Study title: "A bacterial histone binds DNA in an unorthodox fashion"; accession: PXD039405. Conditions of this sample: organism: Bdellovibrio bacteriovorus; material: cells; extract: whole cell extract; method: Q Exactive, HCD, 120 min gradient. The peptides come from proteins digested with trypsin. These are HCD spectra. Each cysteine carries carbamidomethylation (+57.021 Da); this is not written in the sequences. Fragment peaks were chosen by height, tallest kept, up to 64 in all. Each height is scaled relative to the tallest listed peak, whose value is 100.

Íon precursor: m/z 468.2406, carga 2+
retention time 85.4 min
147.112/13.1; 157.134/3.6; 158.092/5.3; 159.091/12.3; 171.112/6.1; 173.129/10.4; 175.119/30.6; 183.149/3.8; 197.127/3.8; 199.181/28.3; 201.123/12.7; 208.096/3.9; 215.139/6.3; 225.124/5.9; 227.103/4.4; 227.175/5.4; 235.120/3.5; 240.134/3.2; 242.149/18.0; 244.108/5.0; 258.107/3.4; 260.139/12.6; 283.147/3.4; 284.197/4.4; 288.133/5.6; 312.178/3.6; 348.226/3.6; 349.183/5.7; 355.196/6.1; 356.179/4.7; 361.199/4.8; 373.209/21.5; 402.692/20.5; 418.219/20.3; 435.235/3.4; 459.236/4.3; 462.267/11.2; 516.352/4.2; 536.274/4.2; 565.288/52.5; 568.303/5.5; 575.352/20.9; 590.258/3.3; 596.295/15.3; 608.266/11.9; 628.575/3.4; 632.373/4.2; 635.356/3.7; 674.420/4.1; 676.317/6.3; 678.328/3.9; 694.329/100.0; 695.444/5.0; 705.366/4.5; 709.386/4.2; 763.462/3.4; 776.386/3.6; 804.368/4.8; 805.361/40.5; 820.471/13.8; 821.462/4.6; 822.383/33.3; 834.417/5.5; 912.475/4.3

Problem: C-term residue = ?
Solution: Arginine [R].

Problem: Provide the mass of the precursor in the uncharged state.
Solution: The expression (m/z − 1.00728) × 2 evaluates to 934.467 Da.

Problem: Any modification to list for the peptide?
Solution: The answer is no.

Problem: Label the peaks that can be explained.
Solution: 175.119 (y1); 361.199 (y2); 418.219 (y3); 565.288 (y4); 283.147 (y4++); 694.329 (y5); 822.383 (y6); 242.149 (b2); 158.092 (y1-NH3); 676.317 (y5-H2O); 805.361 (y6-NH3); 402.692 (y6-H2O++); 225.124 (b2-NH3); 459.236 (precursor-H2O++); 244.108 (int GW); 258.107 (int QE); 159.091 (immonium W)

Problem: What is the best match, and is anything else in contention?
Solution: IQEFGWR [strong, 85%]; alternatively LQEFGWR [very weak, 10%]

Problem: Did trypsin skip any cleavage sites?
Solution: There are none.

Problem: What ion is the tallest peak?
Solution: Peak at m/z 694.329, assigned y5: the last 5 residues (EFGWR), charge 1+.

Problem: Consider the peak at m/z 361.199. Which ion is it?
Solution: m/z 361.199: y2, the last 2 residues (WR), charge 1+.

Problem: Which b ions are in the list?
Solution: b2.